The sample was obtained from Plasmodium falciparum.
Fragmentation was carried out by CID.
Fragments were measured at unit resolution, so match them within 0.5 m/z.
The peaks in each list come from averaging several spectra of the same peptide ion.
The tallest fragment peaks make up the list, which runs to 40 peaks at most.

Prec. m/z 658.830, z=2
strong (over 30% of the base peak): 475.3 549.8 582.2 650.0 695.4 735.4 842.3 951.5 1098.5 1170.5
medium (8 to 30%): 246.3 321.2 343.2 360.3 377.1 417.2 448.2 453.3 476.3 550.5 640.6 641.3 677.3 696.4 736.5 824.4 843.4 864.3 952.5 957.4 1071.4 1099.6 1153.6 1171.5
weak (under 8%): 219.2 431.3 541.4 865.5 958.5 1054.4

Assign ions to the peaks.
{"y2 +VK": 246.3, "y3 +N": 360.3, "y4 +D": 475.3, "y6 +IF": 735.4, "y7 +E": 864.3, "y8 +S": 951.5, "y9 +F": 1098.5, "y9(2+)": 549.8, "b2 +AF": 219.2, "b4 +FS": 453.3, "b5 +E": 582.2, "b6 +I": 695.4, "b7 +F": 842.3, "b8 +D": 957.4, "b9 +N": 1071.4, "b10 +V": 1170.5, "y3-NH3": 343.2, "b6-H2O": 677.3, "b7-H2O": 824.4, "b9-NH3": 1054.4, "b10-NH3": 1153.6, "precursor-H2O(2+)": 650.0, "y4+i": 476.3, "b6+i": 696.4, "y6+i": 736.5, "b7+i": 843.4, "y7+i": 865.5, "y8+i": 952.5, "b8+i": 958.5, "y9+i": 1099.6, "b10+i": 1171.5}

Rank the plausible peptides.
AFFSEIFDNVK (prob. 99%)

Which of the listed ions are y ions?
y2, y3, y4, y6, y7, y8 and y9.

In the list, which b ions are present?
b2, b4, b5, b6, b7, b8, b9 and b10.